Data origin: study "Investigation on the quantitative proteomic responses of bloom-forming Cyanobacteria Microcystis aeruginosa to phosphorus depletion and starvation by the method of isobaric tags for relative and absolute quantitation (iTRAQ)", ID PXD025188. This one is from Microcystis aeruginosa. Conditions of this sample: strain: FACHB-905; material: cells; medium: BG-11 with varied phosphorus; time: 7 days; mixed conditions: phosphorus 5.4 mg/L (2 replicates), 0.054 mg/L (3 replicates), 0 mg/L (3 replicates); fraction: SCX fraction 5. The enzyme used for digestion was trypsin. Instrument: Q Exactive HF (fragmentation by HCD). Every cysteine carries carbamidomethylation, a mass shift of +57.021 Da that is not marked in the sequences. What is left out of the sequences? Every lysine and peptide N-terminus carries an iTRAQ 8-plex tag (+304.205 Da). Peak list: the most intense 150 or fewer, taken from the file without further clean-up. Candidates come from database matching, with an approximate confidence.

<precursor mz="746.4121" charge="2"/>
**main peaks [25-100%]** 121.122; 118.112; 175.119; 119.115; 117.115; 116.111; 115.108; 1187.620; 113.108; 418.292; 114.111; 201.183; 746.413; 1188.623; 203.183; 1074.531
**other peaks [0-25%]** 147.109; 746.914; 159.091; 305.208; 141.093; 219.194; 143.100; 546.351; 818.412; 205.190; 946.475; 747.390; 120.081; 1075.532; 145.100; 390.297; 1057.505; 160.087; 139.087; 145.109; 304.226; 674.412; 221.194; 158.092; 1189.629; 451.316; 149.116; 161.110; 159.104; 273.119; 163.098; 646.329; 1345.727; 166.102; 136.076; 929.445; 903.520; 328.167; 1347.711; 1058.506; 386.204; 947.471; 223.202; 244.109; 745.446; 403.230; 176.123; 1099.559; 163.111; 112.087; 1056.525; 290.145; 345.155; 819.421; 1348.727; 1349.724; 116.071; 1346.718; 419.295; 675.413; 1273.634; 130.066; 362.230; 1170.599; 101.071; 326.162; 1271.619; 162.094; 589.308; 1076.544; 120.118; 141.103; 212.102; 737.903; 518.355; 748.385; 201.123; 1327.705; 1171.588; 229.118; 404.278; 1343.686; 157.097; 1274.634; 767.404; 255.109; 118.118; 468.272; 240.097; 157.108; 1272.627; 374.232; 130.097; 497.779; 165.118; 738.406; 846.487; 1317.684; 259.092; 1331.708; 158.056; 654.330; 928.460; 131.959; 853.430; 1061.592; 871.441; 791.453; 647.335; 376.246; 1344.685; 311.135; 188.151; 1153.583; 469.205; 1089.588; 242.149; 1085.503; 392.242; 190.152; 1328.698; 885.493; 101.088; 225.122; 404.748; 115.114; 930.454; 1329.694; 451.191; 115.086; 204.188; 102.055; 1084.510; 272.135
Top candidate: LQQATGWLDR (prob. 99%)
Modifications: only the fixed ones
Calculated mass: 1490.8148 Da
Share of listed intensity explained: 62%
Bond coverage: 8 of 9
Protein: Tetratricopeptide repeat protein (MAE_35700, B0JNG2)
Location: 70-79
Residues the ladder does not order: A4-T5
Explained peaks:
121.122 reporter ion
118.112 reporter ion
175.119 y(1)
119.115 reporter ion
117.115 reporter ion
116.111 reporter ion
115.108 reporter ion
113.108 reporter ion
418.292 b(1)
114.111 reporter ion
746.413 precursor^2
1074.531 y(9)
746.914 precursor^2 iso1
159.091 immonium W
546.351 b(2)
818.412 y(7)
946.475 y(8)
1075.532 y(9) iso1
390.297 a(1)
1057.505 y(9)-NH3
674.412 b(3)
158.092 y(1)-NH3
273.119 y(2)-NH3
646.329 y(5)
929.445 y(8)-NH3
903.520 b(6)
1058.506 y(9)-NH3 iso1
386.204 y(3)-NH3
947.471 y(8) iso1
403.230 y(3)
176.123 y(1) iso1
112.087 immonium R-NH3
1056.525 y(9)-H2O
290.145 y(2)
345.155 int TGW
819.421 y(7) iso1
419.295 b(1) iso1
675.413 b(3) iso1
101.071 immonium Q
589.308 y(4)
1076.544 y(9) iso2
120.118 reporter ion
737.903 precursor-NH3^2
518.355 a(2)
118.118 reporter ion
157.108 y(1)-H2O
738.406 precursor-NH3^2 iso1
846.487 b(5)
928.460 y(8)-H2O
647.335 y(5) iso1
1089.588 b(7)
885.493 b(6)-H2O
115.114 reporter ion
930.454 y(8)-NH3 iso1
272.135 y(2)-H2O